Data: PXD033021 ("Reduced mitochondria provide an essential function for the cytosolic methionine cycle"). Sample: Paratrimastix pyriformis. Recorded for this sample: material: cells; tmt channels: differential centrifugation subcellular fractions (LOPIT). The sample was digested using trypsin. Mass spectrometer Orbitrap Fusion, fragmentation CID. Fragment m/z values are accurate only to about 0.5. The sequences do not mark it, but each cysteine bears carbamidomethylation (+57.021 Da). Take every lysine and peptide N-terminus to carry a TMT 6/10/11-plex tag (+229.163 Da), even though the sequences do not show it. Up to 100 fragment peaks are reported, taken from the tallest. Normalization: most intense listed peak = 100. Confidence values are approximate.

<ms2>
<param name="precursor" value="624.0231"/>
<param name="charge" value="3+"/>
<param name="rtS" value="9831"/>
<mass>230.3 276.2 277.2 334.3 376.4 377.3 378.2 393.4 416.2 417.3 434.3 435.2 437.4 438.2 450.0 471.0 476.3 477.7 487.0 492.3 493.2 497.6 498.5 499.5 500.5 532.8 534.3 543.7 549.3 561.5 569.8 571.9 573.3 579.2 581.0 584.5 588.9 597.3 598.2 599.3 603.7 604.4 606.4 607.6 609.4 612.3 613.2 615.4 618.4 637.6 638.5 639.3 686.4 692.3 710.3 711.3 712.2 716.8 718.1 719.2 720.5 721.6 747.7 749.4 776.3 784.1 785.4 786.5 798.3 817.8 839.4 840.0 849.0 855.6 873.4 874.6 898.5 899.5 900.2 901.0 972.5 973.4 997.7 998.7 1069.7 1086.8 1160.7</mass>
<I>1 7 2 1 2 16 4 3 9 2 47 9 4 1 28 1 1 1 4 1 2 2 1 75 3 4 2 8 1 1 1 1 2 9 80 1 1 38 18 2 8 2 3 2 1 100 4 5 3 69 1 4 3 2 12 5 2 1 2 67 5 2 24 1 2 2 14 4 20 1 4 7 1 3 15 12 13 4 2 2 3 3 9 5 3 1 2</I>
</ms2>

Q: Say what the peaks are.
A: y2 276.2, y3 377.3, y3 M+1 378.2, y4-H2O 416.2, y4-H2O M+1 417.3, y4 434.3, y4 M+1 435.2, y7^2 437.4, b6^2 450.0, y8^2 487.0, b7^2 499.5, y5-H2O 579.2, b8^2 581.0, y5 597.3, y5 M+1 598.2, b9^2 637.6, b4 686.4, y6-H2O 692.3, y6 710.3, y6 M+1 711.3, b10^2 719.2, b11^2 747.7, b5 785.4, b5 M+1 786.5, b12^2 798.3, y7 873.4, b6 898.5, b6 M+1 899.5, y8 972.5, b7 997.7, b7 M+1 998.7

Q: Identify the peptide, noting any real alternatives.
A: VEDLVIVYLYGTTR (0.99)

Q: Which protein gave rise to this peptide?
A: Adaptor protein complex 1/2 (AP-1/2) (PAPYR_2423, A0ABQ8UQC8), residues 874 to 887.

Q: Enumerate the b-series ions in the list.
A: b4, b5, b6, b7, b8, b9, b10, b11 and b12.

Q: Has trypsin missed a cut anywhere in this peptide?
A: No missed sites.

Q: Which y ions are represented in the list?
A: y2, y3, y4, y5, y6, y7 and y8.